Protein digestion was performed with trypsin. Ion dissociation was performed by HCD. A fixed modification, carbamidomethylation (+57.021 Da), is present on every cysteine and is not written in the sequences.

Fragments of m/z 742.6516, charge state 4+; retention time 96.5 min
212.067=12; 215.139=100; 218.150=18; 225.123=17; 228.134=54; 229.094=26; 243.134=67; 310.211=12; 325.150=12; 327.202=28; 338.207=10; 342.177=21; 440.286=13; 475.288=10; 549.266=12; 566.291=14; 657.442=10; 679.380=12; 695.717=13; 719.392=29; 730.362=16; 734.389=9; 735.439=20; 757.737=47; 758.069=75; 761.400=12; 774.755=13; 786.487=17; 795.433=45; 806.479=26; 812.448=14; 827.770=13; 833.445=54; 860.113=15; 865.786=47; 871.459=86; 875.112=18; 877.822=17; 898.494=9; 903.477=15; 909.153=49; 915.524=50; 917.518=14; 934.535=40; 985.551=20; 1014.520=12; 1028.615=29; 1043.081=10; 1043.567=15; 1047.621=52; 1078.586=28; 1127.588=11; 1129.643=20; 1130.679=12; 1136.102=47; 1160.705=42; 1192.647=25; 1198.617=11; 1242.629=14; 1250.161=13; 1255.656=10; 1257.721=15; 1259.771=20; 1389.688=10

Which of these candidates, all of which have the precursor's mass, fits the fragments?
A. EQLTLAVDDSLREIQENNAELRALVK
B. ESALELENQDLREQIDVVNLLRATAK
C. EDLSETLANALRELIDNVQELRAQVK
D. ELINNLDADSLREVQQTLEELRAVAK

Which one? D, ELINNLDADSLREVQQTLEELRAVAK.

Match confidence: 0.99
Fragment assignments:
a2	215.139
y2	218.150
b2-H2O	225.123
internal IN	228.134
internal NN	229.094
b2	243.134
b3-H2O	338.207
internal INN	342.177
b5-H2O	566.291
y6	657.442
b6-H2O	679.380
y18+++	695.717
y19+++	719.392
y20+++	757.737
y20+++ 13C	758.069
y7	786.487
y21+++	795.433
y22+++	833.445
y23+++	871.459
y8-NH3	898.494
y24+++	909.153
y8	915.524
y17++	985.551
y9	1028.615
y18++	1043.081
y19++	1078.586
y20-NH3++	1127.588
y10	1129.643
y20++	1136.102
y21++	1192.647
y11	1257.721